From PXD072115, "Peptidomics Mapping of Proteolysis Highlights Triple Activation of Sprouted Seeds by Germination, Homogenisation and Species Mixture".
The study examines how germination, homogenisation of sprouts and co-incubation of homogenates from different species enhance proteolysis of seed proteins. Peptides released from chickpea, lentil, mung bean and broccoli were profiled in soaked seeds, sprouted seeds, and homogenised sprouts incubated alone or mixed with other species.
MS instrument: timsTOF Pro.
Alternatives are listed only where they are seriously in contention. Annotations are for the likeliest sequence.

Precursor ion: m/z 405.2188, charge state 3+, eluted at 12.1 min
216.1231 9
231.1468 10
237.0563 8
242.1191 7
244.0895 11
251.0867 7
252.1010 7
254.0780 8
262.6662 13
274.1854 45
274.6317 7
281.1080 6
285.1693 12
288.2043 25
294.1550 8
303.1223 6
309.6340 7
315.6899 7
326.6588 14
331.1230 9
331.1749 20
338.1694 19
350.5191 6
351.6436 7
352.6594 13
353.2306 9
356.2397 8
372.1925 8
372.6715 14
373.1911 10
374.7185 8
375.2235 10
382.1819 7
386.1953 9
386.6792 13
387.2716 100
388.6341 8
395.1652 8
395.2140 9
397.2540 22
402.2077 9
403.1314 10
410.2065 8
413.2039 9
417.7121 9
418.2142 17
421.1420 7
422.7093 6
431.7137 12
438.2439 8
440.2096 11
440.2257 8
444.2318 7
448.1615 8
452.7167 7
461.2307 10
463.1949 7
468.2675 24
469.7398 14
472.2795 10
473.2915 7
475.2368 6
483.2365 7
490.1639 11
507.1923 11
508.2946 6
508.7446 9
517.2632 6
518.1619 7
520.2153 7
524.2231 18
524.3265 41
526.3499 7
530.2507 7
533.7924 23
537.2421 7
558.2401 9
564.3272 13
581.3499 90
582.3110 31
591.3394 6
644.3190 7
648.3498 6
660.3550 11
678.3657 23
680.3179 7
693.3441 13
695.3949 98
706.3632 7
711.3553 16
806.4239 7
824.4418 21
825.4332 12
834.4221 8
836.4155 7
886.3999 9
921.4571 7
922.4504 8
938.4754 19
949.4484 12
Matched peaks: y2 +VR = 274.1854 | y4 +GH = 468.2675 | y5 +N = 582.3110 | y6 +E = 711.3553 | y7^2 +N = 413.2039 | b7^2 = 402.2077 | y6-H2O = 693.3441 | b8-H2O = 922.4504
First choice: LFKNENGHVR
How sure: 0.90
Could also be: none close
Mods: none | Cleavage: one end was not made by the enzyme